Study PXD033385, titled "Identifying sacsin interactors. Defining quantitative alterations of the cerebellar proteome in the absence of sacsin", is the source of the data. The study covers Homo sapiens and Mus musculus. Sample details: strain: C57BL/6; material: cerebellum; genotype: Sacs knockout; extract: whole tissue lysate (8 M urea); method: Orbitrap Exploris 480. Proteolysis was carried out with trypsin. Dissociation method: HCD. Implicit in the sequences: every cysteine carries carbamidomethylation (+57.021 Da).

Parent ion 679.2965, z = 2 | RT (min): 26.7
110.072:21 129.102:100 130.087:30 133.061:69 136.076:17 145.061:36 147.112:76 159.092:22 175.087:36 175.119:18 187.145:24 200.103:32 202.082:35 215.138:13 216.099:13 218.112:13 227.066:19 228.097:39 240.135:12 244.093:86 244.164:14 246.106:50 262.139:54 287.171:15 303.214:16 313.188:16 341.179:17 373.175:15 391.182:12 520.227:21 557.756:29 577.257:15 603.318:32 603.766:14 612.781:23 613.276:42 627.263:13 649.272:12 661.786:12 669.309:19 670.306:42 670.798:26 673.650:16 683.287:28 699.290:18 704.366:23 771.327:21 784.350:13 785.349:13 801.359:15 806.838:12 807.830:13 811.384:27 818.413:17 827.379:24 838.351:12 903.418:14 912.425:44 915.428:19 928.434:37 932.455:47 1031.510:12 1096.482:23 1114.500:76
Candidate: DQW[+15.9949]TKYEEDK
Estimated confidence: 75%
Neutral mass: 1356.578 Da
Fragment annotation:
y1 147.11
y2 262.14
y3 391.18
y4 520.23
y5 683.29
y6 811.38
y7 912.43
y8 1114.50
y8 2+ 557.76
b2 244.09
y1-H2O 129.10
y1-NH3 130.09
y3-H2O 373.18
y8-H2O 1096.48
y9-H2O 2+ 612.78
y9-NH3 2+ 613.28
b2-NH3 227.07
a2 216.10
imm Y 136.08
imm W 159.09